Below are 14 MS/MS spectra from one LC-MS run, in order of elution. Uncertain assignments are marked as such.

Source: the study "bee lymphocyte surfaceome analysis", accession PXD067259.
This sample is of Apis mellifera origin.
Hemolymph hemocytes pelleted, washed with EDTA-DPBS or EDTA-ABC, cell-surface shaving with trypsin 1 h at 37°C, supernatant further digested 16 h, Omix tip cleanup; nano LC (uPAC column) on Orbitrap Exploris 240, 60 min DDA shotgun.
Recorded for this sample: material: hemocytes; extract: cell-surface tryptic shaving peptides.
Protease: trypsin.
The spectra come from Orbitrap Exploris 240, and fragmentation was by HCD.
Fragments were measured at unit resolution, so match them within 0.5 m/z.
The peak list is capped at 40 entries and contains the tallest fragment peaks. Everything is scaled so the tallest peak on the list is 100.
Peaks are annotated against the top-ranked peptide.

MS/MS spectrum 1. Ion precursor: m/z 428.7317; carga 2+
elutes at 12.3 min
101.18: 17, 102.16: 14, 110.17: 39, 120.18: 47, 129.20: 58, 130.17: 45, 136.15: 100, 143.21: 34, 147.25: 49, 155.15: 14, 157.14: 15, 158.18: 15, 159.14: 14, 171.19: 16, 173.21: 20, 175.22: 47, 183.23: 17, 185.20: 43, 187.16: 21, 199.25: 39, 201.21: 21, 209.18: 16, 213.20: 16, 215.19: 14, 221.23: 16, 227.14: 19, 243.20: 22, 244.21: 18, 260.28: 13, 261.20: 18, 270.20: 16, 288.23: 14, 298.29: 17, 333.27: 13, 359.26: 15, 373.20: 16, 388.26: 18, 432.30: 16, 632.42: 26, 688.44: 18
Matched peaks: nothing assigned
Candidate: unknown

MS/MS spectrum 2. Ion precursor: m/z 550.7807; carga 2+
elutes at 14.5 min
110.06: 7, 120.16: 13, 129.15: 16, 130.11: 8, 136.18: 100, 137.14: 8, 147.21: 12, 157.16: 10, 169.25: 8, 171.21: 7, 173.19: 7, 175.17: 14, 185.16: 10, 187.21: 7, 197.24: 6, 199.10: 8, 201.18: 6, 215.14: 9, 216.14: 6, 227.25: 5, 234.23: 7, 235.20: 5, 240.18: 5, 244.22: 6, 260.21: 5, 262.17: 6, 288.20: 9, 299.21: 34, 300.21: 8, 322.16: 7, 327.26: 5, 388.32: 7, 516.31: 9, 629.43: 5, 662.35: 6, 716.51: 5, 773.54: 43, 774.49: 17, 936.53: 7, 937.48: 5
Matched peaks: nothing assigned
Candidate: no peptide assigned

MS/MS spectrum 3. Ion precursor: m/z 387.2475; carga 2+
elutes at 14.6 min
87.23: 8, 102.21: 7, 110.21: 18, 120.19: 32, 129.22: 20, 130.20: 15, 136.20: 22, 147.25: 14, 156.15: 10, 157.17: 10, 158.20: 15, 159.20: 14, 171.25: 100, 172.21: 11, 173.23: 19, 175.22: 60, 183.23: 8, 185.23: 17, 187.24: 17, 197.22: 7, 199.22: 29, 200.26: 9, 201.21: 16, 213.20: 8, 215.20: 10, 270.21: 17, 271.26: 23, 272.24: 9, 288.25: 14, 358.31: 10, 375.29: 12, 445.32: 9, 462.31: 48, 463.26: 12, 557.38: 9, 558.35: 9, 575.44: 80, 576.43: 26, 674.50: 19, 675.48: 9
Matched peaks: 158.20 = y1-NH3+, 171.25 = a2+, 175.22 = y1+, 199.22 = b2+, 270.21 = y2-H2O+, 271.26 = y2-NH3+, 288.25 = y2+, 358.31 = y3-NH3+, 375.29 = y3+, 445.32 = y4-NH3+, 462.31 = y4+, 463.26 = y4+ isotope, 557.38 = y5-H2O+, 575.44 = y5+, 576.43 = y5+ isotope, 674.50 = y6+, 675.48 = y6+ isotope
Candidate: VVISSLR
Certainty: secure

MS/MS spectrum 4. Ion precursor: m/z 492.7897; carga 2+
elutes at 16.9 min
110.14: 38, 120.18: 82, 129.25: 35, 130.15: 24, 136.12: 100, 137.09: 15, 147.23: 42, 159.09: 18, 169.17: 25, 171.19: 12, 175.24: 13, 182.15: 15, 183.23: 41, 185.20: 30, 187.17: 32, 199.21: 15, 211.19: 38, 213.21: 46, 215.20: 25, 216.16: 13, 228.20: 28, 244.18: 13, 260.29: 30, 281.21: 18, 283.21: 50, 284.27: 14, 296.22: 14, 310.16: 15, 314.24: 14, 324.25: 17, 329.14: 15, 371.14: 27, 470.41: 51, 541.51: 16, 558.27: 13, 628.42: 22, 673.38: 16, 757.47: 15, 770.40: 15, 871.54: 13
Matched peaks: 129.25 = y1-H2O+, 147.23 = y1+, 211.19 = b2-NH3+, 228.20 = b2+, 260.29 = y2+, 329.14 = a3+, 470.41 = y4+, 541.51 = y5+, 628.42 = y6+, 757.47 = y7+, 871.54 = y8+
Candidate: LNESAPILK
Certainty: secure

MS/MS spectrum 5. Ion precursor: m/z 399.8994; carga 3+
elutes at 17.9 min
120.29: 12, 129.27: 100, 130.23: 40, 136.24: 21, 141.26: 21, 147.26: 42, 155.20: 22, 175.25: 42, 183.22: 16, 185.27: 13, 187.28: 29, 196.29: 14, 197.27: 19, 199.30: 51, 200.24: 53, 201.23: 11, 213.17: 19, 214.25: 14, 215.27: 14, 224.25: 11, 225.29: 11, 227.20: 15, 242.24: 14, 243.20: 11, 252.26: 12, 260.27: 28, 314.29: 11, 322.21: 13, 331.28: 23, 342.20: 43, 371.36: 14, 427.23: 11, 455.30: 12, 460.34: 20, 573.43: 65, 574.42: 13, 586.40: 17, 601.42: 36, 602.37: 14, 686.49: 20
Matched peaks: 147.26 = y1+, 227.20 = y2-NH3+, 322.21 = y6++, 331.28 = y3+, 342.20 = b6++, 427.23 = y8++
Candidate: KESIPKSPSPK
Certainty: favoured
Competing matches: NIQLKPDEIK (outside chance)

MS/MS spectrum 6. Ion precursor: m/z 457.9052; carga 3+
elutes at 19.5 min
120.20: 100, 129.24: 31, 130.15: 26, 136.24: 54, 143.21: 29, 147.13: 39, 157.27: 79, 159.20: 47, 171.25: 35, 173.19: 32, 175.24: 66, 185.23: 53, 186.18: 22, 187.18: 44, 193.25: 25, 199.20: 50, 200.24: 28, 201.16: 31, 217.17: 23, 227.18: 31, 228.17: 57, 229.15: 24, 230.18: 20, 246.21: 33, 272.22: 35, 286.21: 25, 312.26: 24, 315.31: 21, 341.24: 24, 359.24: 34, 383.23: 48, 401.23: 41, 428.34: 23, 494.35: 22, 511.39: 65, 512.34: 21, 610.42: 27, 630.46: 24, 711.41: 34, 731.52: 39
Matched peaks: 120.20 = F immonium, 175.24 = y1+, 217.17 = a2+ or b4++, 312.26 = y2+, 383.23 = y3+, 494.35 = y4-NH3+, 511.39 = y4+, 512.34 = y4+ isotope, 610.42 = y5+, 711.41 = y6+
Candidate: FPTSDITVQAHR
Certainty: probable

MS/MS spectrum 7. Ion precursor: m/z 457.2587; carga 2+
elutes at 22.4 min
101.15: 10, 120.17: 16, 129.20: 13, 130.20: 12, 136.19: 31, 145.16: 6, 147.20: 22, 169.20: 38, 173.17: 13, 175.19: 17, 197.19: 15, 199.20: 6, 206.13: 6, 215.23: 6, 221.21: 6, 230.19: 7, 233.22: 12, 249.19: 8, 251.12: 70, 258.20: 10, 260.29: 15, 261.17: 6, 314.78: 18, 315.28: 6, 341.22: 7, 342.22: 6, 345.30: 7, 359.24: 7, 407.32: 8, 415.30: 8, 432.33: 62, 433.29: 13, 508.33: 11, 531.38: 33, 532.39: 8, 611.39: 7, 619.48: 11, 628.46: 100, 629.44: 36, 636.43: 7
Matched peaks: 145.16 = a2+, 173.17 = b2+, 175.19 = y1+, 258.20 = a3+, 314.78 = y6++, 345.30 = y3+, 415.30 = y4-NH3+, 432.33 = y4+, 433.29 = y4+ isotope, 531.38 = y5+, 532.39 = y5+ isotope, 611.39 = y6-NH3+, 628.46 = y6+, 629.44 = y6+ isotope
Candidate: DGLPVSGLR
Certainty: probable

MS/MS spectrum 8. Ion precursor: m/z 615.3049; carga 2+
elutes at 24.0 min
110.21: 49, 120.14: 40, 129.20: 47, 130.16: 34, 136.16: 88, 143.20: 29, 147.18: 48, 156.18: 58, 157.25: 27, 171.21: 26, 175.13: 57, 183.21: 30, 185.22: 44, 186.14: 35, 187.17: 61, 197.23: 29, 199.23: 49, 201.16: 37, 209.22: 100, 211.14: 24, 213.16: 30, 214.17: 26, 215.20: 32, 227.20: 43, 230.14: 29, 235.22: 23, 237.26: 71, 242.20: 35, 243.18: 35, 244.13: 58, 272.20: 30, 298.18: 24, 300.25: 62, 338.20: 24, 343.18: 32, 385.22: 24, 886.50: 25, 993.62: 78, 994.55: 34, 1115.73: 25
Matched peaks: nothing assigned
Candidate: no peptide assigned

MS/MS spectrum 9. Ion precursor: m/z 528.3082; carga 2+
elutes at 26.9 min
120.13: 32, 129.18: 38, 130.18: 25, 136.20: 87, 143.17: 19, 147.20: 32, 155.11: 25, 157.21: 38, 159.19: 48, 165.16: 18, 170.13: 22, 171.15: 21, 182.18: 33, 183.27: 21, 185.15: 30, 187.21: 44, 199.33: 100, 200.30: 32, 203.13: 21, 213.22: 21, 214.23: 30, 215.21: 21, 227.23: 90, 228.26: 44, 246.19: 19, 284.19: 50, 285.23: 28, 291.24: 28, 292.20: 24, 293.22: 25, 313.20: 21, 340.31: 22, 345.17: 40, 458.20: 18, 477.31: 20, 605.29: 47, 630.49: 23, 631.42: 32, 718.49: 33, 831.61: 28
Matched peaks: nothing assigned
Candidate: unassigned

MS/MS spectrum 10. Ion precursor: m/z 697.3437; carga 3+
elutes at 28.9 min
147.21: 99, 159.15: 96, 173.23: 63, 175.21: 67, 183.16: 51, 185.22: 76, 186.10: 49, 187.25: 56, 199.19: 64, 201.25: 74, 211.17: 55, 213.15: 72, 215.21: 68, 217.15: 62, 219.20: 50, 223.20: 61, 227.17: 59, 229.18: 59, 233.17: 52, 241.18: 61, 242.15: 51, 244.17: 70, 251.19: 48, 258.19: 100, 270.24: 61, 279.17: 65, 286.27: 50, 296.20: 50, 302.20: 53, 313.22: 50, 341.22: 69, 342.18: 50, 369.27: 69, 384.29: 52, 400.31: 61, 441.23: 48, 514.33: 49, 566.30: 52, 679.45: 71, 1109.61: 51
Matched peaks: nothing assigned
Candidate: no peptide assigned

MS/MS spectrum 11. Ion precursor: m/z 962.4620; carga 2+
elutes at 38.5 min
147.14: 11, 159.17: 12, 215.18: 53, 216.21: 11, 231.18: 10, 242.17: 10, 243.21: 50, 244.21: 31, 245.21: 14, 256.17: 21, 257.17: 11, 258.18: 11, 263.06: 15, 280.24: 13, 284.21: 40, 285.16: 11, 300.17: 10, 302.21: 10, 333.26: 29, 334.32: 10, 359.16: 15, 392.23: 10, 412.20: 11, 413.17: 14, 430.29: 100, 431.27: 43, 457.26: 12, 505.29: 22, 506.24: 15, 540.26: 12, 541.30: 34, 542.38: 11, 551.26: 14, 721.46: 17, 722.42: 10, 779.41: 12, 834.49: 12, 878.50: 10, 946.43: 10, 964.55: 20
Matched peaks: nothing assigned
Candidate: no peptide assigned

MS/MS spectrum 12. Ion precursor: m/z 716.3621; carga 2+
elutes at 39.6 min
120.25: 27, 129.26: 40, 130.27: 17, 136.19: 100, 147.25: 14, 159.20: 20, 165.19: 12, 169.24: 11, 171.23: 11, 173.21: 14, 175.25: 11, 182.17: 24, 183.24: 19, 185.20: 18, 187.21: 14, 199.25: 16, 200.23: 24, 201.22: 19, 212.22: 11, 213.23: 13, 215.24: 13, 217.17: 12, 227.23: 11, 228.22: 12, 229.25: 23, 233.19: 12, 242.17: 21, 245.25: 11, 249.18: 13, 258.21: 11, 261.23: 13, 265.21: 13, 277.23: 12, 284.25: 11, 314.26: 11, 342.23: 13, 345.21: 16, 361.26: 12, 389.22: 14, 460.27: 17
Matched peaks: nothing assigned
Candidate: unassigned

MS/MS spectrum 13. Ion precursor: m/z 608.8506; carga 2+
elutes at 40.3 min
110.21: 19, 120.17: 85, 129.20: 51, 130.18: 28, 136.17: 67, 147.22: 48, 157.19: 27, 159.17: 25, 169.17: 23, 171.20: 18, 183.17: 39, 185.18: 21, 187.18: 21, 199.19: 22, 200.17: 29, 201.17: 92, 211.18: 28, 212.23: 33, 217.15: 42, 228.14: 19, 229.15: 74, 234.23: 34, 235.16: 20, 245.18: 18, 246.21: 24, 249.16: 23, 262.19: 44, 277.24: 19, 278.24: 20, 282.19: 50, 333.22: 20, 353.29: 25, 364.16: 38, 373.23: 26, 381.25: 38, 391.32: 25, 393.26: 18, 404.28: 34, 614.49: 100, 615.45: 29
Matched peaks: 120.17 = F immonium, 129.20 = y1-H2O+, 147.22 = y1+, 201.17 = a2+, 211.18 = b2-H2O+, 229.15 = b2+, 234.23 = y2+, 333.22 = y3+, 404.28 = y4+, 614.49 = y6+, 615.45 = y6+ isotope
Candidate: VEFNIPIAVSK
Certainty: probable

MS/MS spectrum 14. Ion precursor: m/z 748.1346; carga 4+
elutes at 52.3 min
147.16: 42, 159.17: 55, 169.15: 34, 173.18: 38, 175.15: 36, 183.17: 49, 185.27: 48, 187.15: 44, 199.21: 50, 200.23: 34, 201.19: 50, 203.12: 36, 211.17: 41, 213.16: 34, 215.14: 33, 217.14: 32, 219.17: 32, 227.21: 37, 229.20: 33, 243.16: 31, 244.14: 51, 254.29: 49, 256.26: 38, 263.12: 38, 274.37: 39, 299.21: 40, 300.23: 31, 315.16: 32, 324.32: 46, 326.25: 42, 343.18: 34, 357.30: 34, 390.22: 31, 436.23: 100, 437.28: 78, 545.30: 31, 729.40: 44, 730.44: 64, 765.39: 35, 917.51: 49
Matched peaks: nothing assigned
Candidate: unassigned